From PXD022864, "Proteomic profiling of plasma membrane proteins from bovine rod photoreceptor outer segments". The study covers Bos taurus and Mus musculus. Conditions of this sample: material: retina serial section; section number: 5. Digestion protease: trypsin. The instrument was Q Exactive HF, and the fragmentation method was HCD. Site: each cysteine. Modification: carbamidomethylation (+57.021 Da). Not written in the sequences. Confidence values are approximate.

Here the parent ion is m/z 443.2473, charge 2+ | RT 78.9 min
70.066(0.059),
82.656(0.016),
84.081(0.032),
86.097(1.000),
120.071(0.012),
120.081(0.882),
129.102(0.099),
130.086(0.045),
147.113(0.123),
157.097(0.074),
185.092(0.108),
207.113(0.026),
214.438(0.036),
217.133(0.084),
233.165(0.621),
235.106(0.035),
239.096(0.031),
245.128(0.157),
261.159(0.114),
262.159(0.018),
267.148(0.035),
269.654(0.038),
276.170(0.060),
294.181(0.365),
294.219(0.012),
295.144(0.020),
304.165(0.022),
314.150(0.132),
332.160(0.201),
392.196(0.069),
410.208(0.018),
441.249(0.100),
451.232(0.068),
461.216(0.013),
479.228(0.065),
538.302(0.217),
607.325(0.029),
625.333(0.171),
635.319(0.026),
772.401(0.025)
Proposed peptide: LFSPFFK (99%)
Modified residues: none
Calculated mass: 884.4796 Da
Precursor mass error: +0.5 ppm
Matched intensity: 95%
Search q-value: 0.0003
Protein: Retinol dehydrogenase 12 (Rdh12, Q8BYK4)
Residues: 250-256
Species: Mus musculus
Assignments: y1 at 147.113; y2 at 294.181; y3 at 441.249; y4 at 538.302; y4 2+ at 269.654; y5 at 625.333; y6 at 772.401; b2 at 261.159; y1-H2O at 129.102; y1-NH3 at 130.086; y2-H2O at 276.170; y5-H2O at 607.325; y5-H2O 2+ at 304.165; a2 at 233.165; internal SP-CO at 157.097; internal SP at 185.092; internal FS-CO at 207.113; internal PF-CO at 217.133; internal FS at 235.106; internal PF at 245.128; internal FF-CO at 267.148; internal FF at 295.144; internal FSP-H2O at 314.150; internal FSP at 332.160; internal PFF at 392.196; internal FSPF at 479.228; immonium P at 70.066; immonium K-NH3 at 84.081; immonium L/I at 86.097; immonium F at 120.081